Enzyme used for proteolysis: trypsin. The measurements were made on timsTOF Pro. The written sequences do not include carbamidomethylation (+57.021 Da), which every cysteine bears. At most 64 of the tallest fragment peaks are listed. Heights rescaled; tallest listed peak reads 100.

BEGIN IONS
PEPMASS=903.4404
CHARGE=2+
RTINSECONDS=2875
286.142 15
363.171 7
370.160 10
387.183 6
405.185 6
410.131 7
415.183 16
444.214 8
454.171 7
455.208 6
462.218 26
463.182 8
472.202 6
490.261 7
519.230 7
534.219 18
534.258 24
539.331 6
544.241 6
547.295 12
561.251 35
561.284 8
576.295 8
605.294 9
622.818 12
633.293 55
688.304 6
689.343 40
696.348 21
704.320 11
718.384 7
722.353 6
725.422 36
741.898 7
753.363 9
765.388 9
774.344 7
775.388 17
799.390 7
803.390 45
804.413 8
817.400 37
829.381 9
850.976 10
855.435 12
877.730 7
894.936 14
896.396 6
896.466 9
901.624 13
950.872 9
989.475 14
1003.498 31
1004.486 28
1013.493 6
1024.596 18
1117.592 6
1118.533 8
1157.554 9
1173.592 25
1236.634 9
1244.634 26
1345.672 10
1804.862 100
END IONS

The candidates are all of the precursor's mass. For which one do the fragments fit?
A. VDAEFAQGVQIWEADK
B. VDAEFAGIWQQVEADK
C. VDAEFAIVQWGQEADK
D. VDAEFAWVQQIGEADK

B, which is VDAEFAGIWQQVEADK. Compare the matched b and y ions: 8 for A, 14 for B, 8 for C and 8 for D.

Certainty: 0.99
Fragment ions: 286.14 (b3), 415.18 (b4), 444.21 (y4-H2O), 462.22 (y4), 463.18 (internal DAEF), 544.24 (b5-H2O), 561.28 (y5), 605.29 (a6), 622.82 (y11 2+), 633.29 (b6), 689.34 (y6), 696.35 (y12 2+), 799.39 (y7-H2O), 803.39 (b8), 817.40 (y7), 894.94 (precursor-NH3 2+), 989.48 (b9), 1003.50 (y8), 1173.59 (y10), 1244.63 (y11)